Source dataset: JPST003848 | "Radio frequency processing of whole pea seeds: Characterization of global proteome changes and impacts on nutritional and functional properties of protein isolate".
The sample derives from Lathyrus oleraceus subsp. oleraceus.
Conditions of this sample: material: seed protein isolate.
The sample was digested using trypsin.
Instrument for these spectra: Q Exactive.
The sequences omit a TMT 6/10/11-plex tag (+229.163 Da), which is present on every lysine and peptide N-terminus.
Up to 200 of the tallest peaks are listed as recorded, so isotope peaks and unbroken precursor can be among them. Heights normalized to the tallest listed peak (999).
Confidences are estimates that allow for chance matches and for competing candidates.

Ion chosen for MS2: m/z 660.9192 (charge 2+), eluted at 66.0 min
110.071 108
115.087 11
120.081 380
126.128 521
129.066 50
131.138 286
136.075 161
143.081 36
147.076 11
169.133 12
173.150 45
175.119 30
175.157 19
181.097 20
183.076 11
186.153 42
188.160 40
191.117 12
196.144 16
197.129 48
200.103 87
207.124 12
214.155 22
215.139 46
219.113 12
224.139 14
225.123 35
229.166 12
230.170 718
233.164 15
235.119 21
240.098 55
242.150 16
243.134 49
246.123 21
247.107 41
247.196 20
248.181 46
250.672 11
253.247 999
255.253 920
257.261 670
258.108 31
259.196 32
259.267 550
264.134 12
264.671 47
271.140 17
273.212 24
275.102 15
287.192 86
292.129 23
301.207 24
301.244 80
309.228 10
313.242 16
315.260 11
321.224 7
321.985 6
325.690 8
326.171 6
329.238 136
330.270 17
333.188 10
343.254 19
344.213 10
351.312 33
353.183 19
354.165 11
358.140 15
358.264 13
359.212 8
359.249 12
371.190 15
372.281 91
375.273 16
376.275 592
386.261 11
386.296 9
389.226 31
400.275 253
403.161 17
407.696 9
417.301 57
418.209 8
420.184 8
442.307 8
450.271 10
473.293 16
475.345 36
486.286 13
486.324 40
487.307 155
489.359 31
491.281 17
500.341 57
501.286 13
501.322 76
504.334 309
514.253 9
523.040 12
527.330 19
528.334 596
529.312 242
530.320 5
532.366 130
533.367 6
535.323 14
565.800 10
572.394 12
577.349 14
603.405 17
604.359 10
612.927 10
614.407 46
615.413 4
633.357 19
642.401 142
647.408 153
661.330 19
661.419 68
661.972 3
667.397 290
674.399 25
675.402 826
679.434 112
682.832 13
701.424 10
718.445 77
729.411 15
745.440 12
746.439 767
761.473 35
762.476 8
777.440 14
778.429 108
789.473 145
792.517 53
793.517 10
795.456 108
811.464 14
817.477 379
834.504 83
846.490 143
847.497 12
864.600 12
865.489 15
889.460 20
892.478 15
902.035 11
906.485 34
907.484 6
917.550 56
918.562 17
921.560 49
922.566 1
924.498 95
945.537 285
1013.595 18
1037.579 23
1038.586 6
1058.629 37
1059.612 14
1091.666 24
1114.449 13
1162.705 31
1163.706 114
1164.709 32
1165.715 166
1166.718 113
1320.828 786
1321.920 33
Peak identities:
- y1 +K, 376.28
- y2 +V, 475.35
- y3 +G, 532.37
- y4 +F, 679.43
- y5 +L, 792.52
- y6 +E, 921.56
- b1 +G, 287.19
- b2 +L, 400.28
- b3 +E, 529.31
- b4 +L, 642.40
- b5 +F, 789.47
- b6 +G, 846.49
- y1-H2O, 358.26
- y1-NH3, 359.25
- y4-H2O, 661.42
- a1, 259.20
- a2, 372.28
- a3, 501.32
- a4, 614.41
- a5, 761.47
- precursor, 1320.83
- imm. F, 120.08
- intact tag, 230.17
- reporter, 126.13
- reporter, 131.14
- b3 iso1, 530.32
- y3 iso1, 533.37
- a4 iso1, 615.41
- a5 iso1, 762.48
- y5 iso1, 793.52
- b6 iso1, 847.50
- y6 iso1, 922.57
Likeliest peptide: GLELFGVK (confident)
Molecular formula: C57[13C]8H107N11[15N]2O15; Precursor error: +1.5 ppm; Matched intensity: 32%; Bonds covered: 7 of 7; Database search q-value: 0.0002; Protein match: Translation machinery-associated protein 22 (KIW84_013891, A0A9D5BLD0); Protein positions: 120-127; Species: Pisum sativum; Precursor neutral mass: 1319.824 Da; Order not fixed by the main ion series: none
Probably mixed in: VAQFAAQLEQYQK (3+), giving y2 504.33, b3 528.33, y3 667.40, b4 675.40, b5 746.44, y4 795.46, b6 817.48, y5 924.50, b7 945.54, y6 1037.58